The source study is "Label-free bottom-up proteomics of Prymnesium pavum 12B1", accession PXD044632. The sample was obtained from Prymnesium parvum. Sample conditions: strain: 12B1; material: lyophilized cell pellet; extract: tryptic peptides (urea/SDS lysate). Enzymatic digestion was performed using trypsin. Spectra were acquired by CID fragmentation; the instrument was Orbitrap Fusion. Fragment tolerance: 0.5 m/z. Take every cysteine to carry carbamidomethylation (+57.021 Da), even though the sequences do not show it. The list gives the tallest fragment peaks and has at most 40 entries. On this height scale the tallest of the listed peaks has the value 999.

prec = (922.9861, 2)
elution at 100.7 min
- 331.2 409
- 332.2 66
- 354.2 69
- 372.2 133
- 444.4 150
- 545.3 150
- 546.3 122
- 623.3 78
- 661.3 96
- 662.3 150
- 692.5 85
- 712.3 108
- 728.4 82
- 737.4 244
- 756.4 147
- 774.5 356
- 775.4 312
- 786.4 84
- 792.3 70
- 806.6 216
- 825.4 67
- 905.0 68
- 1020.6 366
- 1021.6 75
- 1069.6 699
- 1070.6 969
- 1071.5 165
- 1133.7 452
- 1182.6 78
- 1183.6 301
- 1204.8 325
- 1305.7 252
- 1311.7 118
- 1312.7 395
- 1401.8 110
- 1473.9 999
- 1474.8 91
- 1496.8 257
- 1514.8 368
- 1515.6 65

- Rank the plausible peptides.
  1. ADGQPATALTLNFTLPSK (high, 99%)

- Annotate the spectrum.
  * 331.2 = y3
* 354.2 = b4-H2O
* 372.2 = b4
* 444.4 = y4
* 545.3 = y5
* 623.3 = b7-H2O
* 692.5 = y6
* 712.3 = b8
* 728.4 = y14-H2O^2
* 737.4 = y14^2
* 806.6 = y7
* 825.4 = b9
* 1020.6 = y9
* 1133.7 = y10
* 1204.8 = y11
* 1305.7 = y12
* 1401.8 = b14
* 1473.9 = y14
* 1474.8 = y14 iso1
* 1496.8 = b15-H2O
* 1514.8 = b15
* 1515.6 = b15 iso1